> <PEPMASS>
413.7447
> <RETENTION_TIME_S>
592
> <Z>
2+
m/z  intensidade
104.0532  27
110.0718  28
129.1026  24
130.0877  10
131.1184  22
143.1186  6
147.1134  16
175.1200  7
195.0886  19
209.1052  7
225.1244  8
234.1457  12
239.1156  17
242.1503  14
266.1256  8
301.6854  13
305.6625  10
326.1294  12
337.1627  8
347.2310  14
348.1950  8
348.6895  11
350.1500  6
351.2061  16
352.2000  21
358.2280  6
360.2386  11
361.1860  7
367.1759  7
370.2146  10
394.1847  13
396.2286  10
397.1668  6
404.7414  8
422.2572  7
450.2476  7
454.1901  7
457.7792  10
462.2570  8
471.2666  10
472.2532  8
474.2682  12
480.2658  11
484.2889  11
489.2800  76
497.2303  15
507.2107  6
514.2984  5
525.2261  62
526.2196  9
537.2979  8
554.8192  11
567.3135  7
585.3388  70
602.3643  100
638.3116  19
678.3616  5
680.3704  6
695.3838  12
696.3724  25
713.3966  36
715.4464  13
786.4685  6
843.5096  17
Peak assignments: y1 = 147.1134, y2 = 234.1457, y3 = 347.2310, y4 = 484.2889, y5 = 585.3388, y6 = 713.3966, b2 = 242.1503, b6 = 680.3704, y1-H2O = 129.1026, y1-NH3 = 130.0877, y6-H2O = 695.3838, y6-NH3 = 696.3724, y6-H2O^2 = 348.1950, y6-NH3^2 = 348.6895, b2-NH3 = 225.1244, prec-H2O^2 = 404.7414, internal THI = 352.2000, internal QTH = 367.1759, H immonium = 110.0718
First choice: IQTHISK (99%)
Modifications: none
Backbone bonds with an ion: 6 of 6
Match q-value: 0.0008
Observed mass: 825.475 Da
Cleavage: one end was not made by the enzyme
Order not shown by the fragments: none

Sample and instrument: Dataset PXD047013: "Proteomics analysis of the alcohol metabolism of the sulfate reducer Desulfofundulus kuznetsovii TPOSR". Material from Desulfofundulus sp. TPOSR was analysed. Cell pellets sonicated in Tris-HCl, reduced (DTT), denatured (urea), alkylated (acrylamide), protein aggregation capture on magnetic beads, trypsin digestion, C8 cleanup; nanoLC C18 50 min gradient, Orbitrap Exploris 480 MS/MS, label-free quantification. Recorded for this sample: strain: TPOSR (DSM 110707); genome: GCF_011393055.1; material: cells; treatment: lactate (20 mM) as electron donor; time: mid-exponential phase. Protease: trypsin. Instrument used: Orbitrap Exploris 480. Fragmentation used: HCD.